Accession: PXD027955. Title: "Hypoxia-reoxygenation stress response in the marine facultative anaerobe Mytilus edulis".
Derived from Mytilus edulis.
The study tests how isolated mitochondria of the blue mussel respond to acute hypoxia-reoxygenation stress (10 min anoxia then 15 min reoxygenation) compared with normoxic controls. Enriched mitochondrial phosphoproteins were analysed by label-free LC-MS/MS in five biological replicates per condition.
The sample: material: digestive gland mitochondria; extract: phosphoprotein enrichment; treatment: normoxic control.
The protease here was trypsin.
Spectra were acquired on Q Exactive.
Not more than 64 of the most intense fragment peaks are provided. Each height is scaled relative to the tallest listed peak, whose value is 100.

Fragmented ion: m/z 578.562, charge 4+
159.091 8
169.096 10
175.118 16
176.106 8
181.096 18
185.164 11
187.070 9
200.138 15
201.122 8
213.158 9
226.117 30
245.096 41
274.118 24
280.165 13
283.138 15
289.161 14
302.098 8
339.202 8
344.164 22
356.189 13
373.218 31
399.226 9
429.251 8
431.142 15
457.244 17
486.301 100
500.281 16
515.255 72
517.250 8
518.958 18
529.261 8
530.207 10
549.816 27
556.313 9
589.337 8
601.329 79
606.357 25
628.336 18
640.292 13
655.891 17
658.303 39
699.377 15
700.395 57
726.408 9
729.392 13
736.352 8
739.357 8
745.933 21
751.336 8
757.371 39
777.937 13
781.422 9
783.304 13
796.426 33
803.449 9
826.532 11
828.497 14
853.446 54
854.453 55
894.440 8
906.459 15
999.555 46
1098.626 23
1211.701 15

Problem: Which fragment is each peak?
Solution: {"175.118": "y1 +R", "373.218": "y3 +PT", "486.301": "y4 +L", "601.329": "y5 +D", "700.395": "y6 +V", "828.497": "y7 +K", "999.555": "y9 +GN", "500.281": "y9²⁺", "1098.626": "y10 +V", "549.816": "y10²⁺", "1211.701": "y11 +L", "606.357": "y11²⁺", "655.891": "y12²⁺ +V", "777.937": "y14²⁺ +PM[+15.9949]", "518.958": "y14³⁺", "529.261": "b5", "658.303": "b6 +E", "757.371": "b7 +V", "356.189": "y3-NH3", "745.933": "y14-CH4SO²⁺", "640.292": "b6-H2O", "739.357": "b7-H2O", "185.164": "internal VL-CO", "187.070": "internal DA", "213.158": "internal VL", "245.096": "internal PM[+15.9949]", "302.098": "internal DAD", "344.164": "internal VPM[+15.9949]", "431.142": "internal DADE", "457.244": "internal PM[+15.9949]VL", "556.313": "internal PM[+15.9949]VLV"}

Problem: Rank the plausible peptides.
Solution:
#1 VKDADEVPM[+15.9949]VLVGNKVDLPTR: 0.99
Probably mixed in: DWGPALPENR [z=2] - y2 289.161, y4 515.255, y5 628.336, y6 699.377, y7 796.426, y8 853.446